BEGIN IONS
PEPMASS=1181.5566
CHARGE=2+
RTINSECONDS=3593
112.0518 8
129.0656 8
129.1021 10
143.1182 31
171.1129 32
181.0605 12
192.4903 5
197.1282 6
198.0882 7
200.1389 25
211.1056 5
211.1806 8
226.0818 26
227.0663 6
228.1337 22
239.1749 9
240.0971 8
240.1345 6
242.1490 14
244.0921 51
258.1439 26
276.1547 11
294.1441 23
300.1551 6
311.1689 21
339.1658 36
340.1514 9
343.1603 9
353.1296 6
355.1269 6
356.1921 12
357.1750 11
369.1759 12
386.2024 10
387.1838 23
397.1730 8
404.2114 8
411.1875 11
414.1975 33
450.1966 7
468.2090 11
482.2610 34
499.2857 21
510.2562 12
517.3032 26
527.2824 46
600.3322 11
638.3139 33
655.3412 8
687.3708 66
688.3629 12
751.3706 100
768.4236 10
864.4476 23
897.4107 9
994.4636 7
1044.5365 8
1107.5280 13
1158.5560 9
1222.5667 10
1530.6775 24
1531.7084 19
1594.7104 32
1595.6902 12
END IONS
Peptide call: AVENIQINEEDNEISM(ox)LQEK, very high
Modified residues: oxidation on M16
Chemical formula: C97H160N26O40S
Monoisotopic mass: 2361.1006 Da
Share of listed intensity explained: 69%
Protein match: Kit ligand (KITLG, P21583)
Organism: Homo sapiens
Precursor neutral mass: 2361.099 Da
Peak annotations:
- y(2) +EK, 276.1547
- y(3) +Q, 404.2114
- y(4) +L, 517.3032
- y(6) +SM(ox), 751.3706
- y(7) +I, 864.4476
- y(9) +NE, 1107.5280
- y(10) +D, 1222.5667
- b(2) +AV, 171.1129
- b(3) +E, 300.1551
- b(4) +N, 414.1975
- b(5) +I, 527.2824
- b(6) +Q, 655.3412
- b(7) +I, 768.4236
- y(1)-H2O, 129.1021
- y(2)-H2O, 258.1439
- y(3)-H2O, 386.2024
- y(3)-NH3, 387.1838
- y(4)-H2O, 499.2857
- y(5)-CH4SO, 600.3322
- y(6)-CH4SO, 687.3708
- y(10)-CH4SO, 1158.5560
- b(4)-NH3, 397.1730
- b(5)-NH3, 510.2562
- b(6)-NH3, 638.3139
- a(2), 143.1182
- internal NI-CO, 200.1389
- internal EN-H2O, 226.0818
- internal NI, 228.1337
- internal IQ, 242.1490
- internal EN, 244.0921
- internal ENI-H2O, 339.1658
- internal VEN, 343.1603
- internal NIQ, 356.1921
- internal ENI, 357.1750

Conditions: organism=Homo sapiens. Peptides were produced with trypsin as the protease. The method of fragmentation was HCD.